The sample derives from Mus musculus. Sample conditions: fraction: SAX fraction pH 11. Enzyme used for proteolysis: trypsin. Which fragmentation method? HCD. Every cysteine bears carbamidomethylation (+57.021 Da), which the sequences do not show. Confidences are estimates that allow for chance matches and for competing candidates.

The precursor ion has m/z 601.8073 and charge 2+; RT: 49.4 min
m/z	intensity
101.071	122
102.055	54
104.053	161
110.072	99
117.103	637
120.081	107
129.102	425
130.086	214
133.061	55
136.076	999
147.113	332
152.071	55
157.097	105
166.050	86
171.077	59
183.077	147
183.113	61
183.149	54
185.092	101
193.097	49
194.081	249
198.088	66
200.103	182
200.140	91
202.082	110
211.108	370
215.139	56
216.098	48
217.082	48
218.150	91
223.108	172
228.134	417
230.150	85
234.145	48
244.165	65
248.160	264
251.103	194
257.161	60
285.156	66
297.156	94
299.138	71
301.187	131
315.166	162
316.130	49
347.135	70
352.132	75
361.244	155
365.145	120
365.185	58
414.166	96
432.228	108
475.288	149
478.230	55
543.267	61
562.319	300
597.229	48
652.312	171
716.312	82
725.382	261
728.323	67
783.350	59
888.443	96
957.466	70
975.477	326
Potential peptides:
1. VQSYYSNLTK: near certain
Elemental formula: C54H83N13O18
Matched intensity: 63%
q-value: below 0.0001
Protein match: Eukaryotic elongation factor 2 kinase (Eef2k, O08796)
Taxon: Mus musculus
Measured neutral mass: 1201.600 Da
Interpreted peaks: imm. Q (101.071); y1-H2O (129.102); y1-NH3 (130.086); imm. Y (136.076); y1 (147.113); QS-H2O internal (198.088); a2 (200.140); SN internal (202.082); b2-NH3 (211.108); LT internal (215.139); QS internal (216.098); SY-CO internal (223.108); b2 (228.134); y2-H2O (230.150); y2 (248.160); SY internal (251.103); b3-H2O (297.156); b3 (315.166); YSN-H2O internal (347.135); y3 (361.244); YSN internal (365.145); SYY internal (414.166); y4 (475.288); b4 (478.230); y9-H2O^2 (543.267); y5 (562.319); y6 (725.382); b6 (728.323); y7 (888.443); y8-H2O (957.466); y8 (975.477)